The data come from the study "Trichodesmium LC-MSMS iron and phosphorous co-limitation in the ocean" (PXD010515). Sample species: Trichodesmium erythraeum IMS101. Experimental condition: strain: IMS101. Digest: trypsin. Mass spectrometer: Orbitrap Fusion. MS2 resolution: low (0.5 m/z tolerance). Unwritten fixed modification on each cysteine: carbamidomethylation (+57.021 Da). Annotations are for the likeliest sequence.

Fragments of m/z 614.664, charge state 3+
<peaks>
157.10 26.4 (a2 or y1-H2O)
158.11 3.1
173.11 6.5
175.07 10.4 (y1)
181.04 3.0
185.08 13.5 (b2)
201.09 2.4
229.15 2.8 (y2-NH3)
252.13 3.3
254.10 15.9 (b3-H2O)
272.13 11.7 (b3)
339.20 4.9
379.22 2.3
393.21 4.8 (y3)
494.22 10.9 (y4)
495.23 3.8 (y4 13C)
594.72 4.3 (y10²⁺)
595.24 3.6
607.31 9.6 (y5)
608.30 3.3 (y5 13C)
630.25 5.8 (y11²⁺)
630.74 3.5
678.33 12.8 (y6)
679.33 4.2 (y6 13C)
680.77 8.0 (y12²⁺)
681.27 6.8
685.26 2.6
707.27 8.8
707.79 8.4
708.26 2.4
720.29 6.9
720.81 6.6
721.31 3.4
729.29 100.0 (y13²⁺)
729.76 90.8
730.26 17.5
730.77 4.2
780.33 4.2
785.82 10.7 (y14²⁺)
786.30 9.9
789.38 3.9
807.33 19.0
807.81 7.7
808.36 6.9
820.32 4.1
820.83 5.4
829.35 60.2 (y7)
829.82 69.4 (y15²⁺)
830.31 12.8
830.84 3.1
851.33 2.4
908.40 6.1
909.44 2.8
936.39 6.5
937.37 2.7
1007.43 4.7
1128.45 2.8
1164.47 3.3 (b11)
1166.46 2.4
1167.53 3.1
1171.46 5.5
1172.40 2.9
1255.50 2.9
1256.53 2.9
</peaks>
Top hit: ALSLPTAPYVEALTFAR + a sodium ion in place of a proton (+21.982 Da) (site open)
Probability: 0.90
Source protein: Phycobilisome protein (Tery_0996, Q117F0)
Residues: 119-135